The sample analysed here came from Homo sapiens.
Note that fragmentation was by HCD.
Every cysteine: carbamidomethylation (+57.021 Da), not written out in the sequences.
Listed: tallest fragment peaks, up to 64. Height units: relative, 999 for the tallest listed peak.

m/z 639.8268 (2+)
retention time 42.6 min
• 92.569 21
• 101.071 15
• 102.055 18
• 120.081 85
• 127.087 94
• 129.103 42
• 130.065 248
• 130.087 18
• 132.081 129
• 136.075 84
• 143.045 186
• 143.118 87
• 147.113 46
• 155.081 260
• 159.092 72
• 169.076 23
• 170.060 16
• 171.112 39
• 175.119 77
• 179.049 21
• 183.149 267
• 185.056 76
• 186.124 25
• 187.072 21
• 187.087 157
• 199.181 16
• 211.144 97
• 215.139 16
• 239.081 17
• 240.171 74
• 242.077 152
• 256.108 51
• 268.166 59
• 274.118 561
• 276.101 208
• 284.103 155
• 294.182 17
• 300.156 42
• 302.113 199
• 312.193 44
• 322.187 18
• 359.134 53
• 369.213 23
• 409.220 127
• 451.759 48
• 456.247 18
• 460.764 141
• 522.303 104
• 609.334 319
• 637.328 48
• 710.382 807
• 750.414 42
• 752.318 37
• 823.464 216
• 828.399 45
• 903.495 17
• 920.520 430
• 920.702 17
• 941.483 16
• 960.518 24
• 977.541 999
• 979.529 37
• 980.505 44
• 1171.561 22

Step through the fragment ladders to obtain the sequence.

Precursor m/z 639.8268, charge 2+, neutral mass 1277.639 Da.

y ladder, starting at 19.018 for water plus a proton, read from the C-terminus:
y1 175.119: +156.101 = R
y2 322.187: +147.068 = F
y3 409.220: +87.033 = S
y4 522.303: +113.083 = L/I
y5 609.334: +87.031 = S
y6 710.382: +101.048 = T
y7 823.464: +113.082 = L/I
y8 920.520: +97.056 = P
y9 977.541: +57.021 = G
What remains between the final y ion and the whole peptide (MH+)? 301.11 = a mass that would fit D + W

Here is the b series, read from the N-terminus and starting from a proton (1.007):
b2 302.113: +301.106 = a mass that would fit D + W
b3 359.134: +57.021 = G

That gives [gap 301.106]GPLTSLSFR; these steps do not settle the rest. Any L could be I.

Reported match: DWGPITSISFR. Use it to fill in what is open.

DW weighs 301.106, for the gap of 301.106.
The whole peptide comes to 1277.640 Da, against 1277.639 measured.

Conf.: very high
Explained peaks: 120.081 is imm F, 127.087 is internal GP-CO, 155.081 is internal GP, 159.092 is imm W, 175.119 is y_1, 183.149 is internal PI-CO, 211.144 is internal PI, 215.139 is internal IT, 268.166 is internal GPI, 274.118 is a_2, 284.103 is b_2-H2O, 294.182 is internal PIT-H2O, 302.113 is b_2, 312.193 is internal PIT, 322.187 is y_2, 359.134 is b_3, 369.213 is internal GPIT, 409.220 is y_3, 451.759 is y_8-H2O^2, 460.764 is y_8^2, 522.303 is y_4, 609.334 is y_5, 710.382 is y_6, 823.464 is y_7, 903.495 is y_8-NH3, 920.520 is y_8, 960.518 is y_9-NH3, 977.541 is y_9